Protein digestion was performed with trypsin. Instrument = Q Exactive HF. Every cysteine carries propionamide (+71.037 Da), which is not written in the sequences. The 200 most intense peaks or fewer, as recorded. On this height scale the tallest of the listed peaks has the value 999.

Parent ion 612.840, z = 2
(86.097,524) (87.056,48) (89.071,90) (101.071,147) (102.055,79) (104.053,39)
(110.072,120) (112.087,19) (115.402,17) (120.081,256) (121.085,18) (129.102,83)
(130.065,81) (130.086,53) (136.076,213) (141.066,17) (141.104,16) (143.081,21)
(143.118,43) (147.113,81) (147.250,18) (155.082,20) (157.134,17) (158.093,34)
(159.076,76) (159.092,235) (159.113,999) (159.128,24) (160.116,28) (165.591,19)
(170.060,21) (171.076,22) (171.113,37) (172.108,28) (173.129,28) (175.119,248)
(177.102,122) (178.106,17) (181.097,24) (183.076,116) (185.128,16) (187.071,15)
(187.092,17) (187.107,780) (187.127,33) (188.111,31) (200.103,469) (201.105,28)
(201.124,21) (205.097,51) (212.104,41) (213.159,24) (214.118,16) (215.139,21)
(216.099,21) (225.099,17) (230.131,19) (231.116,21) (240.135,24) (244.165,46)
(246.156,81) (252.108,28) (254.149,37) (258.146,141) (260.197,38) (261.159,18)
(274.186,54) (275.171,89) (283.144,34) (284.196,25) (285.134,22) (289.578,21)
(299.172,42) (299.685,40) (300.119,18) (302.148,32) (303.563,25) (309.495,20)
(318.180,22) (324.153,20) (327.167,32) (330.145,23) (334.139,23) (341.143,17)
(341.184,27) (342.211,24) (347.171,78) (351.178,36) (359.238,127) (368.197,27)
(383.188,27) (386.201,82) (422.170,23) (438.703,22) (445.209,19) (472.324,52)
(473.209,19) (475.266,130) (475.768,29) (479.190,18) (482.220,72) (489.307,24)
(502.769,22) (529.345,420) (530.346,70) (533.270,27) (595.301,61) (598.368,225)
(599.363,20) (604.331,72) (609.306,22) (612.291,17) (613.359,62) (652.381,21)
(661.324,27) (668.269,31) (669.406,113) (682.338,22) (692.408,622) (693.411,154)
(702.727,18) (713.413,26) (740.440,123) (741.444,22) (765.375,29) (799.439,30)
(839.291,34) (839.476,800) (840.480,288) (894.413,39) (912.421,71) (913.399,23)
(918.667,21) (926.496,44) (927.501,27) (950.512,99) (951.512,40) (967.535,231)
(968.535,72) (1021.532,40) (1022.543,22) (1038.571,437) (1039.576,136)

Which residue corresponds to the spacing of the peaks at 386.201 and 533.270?
Taking the difference yields 147.069, in agreement with phenylalanine (F), residue mass 147.068.

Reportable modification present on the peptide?
None.

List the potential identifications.
#1 SVAQFYGLLAR (0.99)

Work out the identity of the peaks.
175.119 → y1
246.156 → y2
359.238 → y3
472.324 → y4
529.345 → y5
692.408 → y6
839.476 → y7
967.535 → y8
1038.571 → y9
187.107 → b2
258.146 → b3
386.201 → b4
533.270 → b5
158.093 → y1-17
342.211 → y3-17
950.512 → y8-17
240.135 → b3-18
368.197 → b4-18
159.113 → a2
604.331 → prec-17^2
143.118 → int VA-28
157.134 → int LA-28
171.113 → int VA
172.108 → int AQ-28
185.128 → int LA
200.103 → int AQ
284.196 → int GLL
299.172 → int VAQ
347.171 → int AQF
86.097 → imm. L/I
101.071 → imm. Q
112.087 → imm. R-17
120.081 → imm. F
136.076 → imm. Y
121.085 → imm. F M+1
160.116 → a2 M+1
188.111 → b2 M+1
201.105 → int AQ M+1
530.346 → y5 M+1
693.411 → y6 M+1
840.480 → y7 M+1
951.512 → y8-17 M+1
968.535 → y8 M+1
1039.576 → y9 M+1

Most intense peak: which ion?
The m/z 159.113 peak is a2, meaning the first 2 residues (SV), charge 1+, minus CO.

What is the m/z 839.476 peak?
m/z 839.476 represents y7, namely the last 7 residues (FYGLLAR), charge 1+.

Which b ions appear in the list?
b2, b3, b4 and b5.